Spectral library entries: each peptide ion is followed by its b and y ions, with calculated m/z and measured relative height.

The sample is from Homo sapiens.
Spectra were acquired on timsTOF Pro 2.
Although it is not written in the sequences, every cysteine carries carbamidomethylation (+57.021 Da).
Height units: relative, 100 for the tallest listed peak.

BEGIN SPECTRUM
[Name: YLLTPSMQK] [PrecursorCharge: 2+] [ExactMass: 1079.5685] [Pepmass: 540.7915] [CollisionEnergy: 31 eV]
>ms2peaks
277.15, 31 b2
406.21, 6 y3
493.24, 36 y4
590.30, 100 y5
691.34, 37 y6
804.43, 54 y7
917.51, 26 y8
END SPECTRUM

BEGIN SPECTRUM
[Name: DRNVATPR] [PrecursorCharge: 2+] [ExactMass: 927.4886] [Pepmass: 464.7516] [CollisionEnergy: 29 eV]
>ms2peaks
373.22, 29 y3
386.18, 54 b3
444.26, 100 y4
485.25, 29 b4
543.32, 47 y5
556.28, 62 b5
657.33, 57 b6
657.37, 30 y6
END SPECTRUM

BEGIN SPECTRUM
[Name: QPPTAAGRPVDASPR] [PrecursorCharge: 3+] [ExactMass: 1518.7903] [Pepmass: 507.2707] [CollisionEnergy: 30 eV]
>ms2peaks
430.24, 82 y4
513.28, 100 y10^2
545.27, 71 y5
548.80, 51 y11^2
599.32, 94 y12^2
647.85, 53 y13^2
741.39, 13 y7
END SPECTRUM

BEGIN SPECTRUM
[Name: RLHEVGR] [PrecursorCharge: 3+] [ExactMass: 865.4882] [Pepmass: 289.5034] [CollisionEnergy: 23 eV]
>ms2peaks
270.19, 41 b2
331.21, 100 y3
407.25, 52 b3
460.25, 54 y4
536.29, 72 b4
END SPECTRUM

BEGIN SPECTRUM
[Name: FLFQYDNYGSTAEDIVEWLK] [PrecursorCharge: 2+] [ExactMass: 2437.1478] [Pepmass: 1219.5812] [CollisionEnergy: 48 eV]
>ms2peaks
261.16, 26 b2
408.23, 32 b3
446.28, 35 y3
536.29, 26 b4
575.32, 100 y4
674.39, 64 y5
699.35, 30 b5
787.47, 49 y6
814.38, 33 b6
928.42, 25 b7
1031.54, 30 y8
1091.48, 12 b8
1102.58, 64 y9
1148.50, 27 b9
1203.63, 14 y10
1290.66, 54 y11
1347.68, 62 y12
1510.74, 14 y13
1624.79, 15 y14
END SPECTRUM

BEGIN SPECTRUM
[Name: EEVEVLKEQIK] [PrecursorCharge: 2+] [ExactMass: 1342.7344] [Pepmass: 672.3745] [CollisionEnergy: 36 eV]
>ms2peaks
259.09, 18 b2
260.20, 58 y2
358.16, 80 b3
388.26, 19 y3
487.20, 20 b4
517.30, 72 y4
586.27, 48 b5
645.39, 53 y5
699.36, 21 b6
758.48, 83 y6
827.45, 19 b7
857.55, 88 y7
986.59, 100 y8
1084.55, 8 b9
1085.66, 37 y9
1197.64, 55 b10
END SPECTRUM

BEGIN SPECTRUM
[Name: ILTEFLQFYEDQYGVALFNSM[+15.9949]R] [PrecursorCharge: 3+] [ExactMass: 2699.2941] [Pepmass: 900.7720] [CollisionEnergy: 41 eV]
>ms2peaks
457.27, 14 b4
477.25, 62 y8^2
523.23, 100 y4
604.33, 14 b5
670.30, 44 y5
717.42, 68 b6
783.38, 74 y6
854.42, 13 y7
953.49, 44 y8
992.55, 81 b8
1010.51, 28 y9
1155.61, 13 b9
1173.57, 13 y10
1301.63, 15 y11
1527.74, 13 b12
END SPECTRUM

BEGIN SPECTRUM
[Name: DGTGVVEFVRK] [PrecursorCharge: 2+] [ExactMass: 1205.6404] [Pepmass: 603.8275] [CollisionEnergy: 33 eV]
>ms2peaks
331.12, 50 b4
430.19, 65 b5
549.35, 75 y4
678.39, 75 y5
777.46, 100 y6
876.53, 27 y7
933.55, 24 y8
END SPECTRUM

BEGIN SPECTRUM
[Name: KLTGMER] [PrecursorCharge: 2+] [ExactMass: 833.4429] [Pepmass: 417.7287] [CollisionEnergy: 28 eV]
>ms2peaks
304.16, 5 y2
343.23, 3 b3
400.26, 14 b4
435.20, 7 y3
492.22, 13 y4
531.30, 9 b5
593.27, 100 y5
706.36, 39 y6
END SPECTRUM

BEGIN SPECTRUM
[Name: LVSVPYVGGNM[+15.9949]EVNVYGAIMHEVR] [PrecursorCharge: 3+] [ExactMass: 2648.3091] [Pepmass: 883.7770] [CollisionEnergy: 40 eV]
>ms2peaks
213.16, 8 b2
270.65, 21 y4^2
300.19, 49 b3
399.26, 50 b4
428.23, 23 y7^2
496.31, 12 b5
538.27, 29 y9^2
540.29, 42 y4
671.33, 6 y5
784.41, 14 y6
855.45, 6 y7
889.42, 47 y15^2
912.47, 37 y8
917.93, 27 y16^2
946.44, 57 y17^2
995.98, 23 y18^2
1075.54, 30 y9
1126.04, 100 y20^2
1175.57, 22 y21^2
1188.57, 5 b22^2
1219.09, 25 y22^2
1288.65, 25 y11
END SPECTRUM